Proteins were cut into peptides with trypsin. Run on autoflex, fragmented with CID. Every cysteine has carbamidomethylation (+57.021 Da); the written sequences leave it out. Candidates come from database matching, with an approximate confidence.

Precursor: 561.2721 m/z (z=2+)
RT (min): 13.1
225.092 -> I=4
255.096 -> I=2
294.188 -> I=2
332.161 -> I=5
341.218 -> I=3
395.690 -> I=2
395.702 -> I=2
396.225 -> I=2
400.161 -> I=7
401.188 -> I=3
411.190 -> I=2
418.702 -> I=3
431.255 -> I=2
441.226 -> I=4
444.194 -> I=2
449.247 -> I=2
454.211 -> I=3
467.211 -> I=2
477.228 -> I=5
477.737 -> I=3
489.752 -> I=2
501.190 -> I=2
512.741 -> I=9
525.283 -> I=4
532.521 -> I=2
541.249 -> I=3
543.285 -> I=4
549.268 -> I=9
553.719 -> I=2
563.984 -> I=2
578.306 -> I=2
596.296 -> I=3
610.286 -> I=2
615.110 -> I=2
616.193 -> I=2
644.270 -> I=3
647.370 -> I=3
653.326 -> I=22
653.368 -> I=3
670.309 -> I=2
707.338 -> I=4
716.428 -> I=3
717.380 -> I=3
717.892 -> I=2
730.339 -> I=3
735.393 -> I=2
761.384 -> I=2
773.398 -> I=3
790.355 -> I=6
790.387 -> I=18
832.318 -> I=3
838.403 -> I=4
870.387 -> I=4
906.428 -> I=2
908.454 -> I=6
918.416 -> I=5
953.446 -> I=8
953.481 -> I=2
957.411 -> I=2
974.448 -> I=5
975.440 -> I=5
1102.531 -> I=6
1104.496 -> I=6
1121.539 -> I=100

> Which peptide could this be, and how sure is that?
PAYHGFGGTSK
Certainty: 99%

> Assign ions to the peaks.
m/z 332.16: b3
m/z 395.69: y8²⁺
m/z 477.23: y9²⁺
m/z 512.74: y10²⁺
m/z 596.30: y6
m/z 653.33: y7
m/z 730.34: b7
m/z 790.39: y8
m/z 870.39: b9-H2O
m/z 953.45: y9
m/z 957.41: b10-H2O
m/z 975.44: b10
m/z 1121.54: prec

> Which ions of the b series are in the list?
b3, b7 and b10.

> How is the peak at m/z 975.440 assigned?
The signal at m/z 975.440 corresponds to b10, namely the first 10 residues (PAYHGFGGTS), charge 1+.

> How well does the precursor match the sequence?
The m/z calculates to 561.2724, so the error is -0.5 ppm.

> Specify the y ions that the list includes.
y6, y7, y8, y9 and y10.